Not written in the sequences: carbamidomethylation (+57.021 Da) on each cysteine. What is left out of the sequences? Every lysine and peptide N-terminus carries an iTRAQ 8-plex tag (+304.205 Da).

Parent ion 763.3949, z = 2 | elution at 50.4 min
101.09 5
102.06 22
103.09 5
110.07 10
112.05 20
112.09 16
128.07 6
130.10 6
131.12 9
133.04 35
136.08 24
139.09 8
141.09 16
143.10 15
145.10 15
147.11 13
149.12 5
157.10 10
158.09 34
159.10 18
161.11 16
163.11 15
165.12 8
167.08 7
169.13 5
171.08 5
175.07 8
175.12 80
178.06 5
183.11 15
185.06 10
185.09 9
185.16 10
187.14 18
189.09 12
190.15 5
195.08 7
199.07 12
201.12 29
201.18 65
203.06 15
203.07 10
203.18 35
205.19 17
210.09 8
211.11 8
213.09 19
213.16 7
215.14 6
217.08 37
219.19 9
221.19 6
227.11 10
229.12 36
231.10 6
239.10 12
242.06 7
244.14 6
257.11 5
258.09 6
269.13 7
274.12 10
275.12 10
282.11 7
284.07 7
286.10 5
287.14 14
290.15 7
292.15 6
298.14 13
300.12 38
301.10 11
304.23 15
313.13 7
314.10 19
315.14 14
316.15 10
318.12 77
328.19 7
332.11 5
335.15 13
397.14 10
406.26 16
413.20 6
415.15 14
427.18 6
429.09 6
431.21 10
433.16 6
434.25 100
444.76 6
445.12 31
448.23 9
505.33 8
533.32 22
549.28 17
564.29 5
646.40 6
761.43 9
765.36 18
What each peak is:
y1 175.12
y2 335.15
y3 448.23
y4 549.28
y6 765.36
b1 434.25
b2 533.32
b3 646.40
b4 761.43
y1-NH3 158.09
y2-NH3 318.12
y3-NH3 431.21
a1 406.26
a2 505.33
internal LDS-H2O 298.14
internal DSE-H2O 314.10
internal LDS 316.15
internal VLD 328.19
internal DSE 332.11
internal DSET 433.16
imm. E 102.06
imm. R-NH3 112.09
imm. C(cam) 133.04
Suggested sequence: EVLDSETLCR
How sure: near certain
Alternative assignments: none
Mods: only the fixed ones
Calculated mass: 1524.7761 Da
Precursor error: -0.5 ppm
Explained intensity: 37%
Backbone bonds with an ion: 8 of 9
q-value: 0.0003
Protein match: Serine/threonine-protein kinase STK11 (Stk11, D4AE59)
Location: 65-74
Precursor neutral mass: 1524.775 Da
Residues whose order the peaks leave open: S5-E6

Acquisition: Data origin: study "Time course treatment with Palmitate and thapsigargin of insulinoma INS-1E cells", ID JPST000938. The biological material was derived from Rattus rattus. Recorded for this sample: material: INS-1E insulinoma cells; strain: INS-1E. Protein digestion was performed with trypsin. Fragment spectra were generated by HCD and measured on LTQ Orbitrap Velos.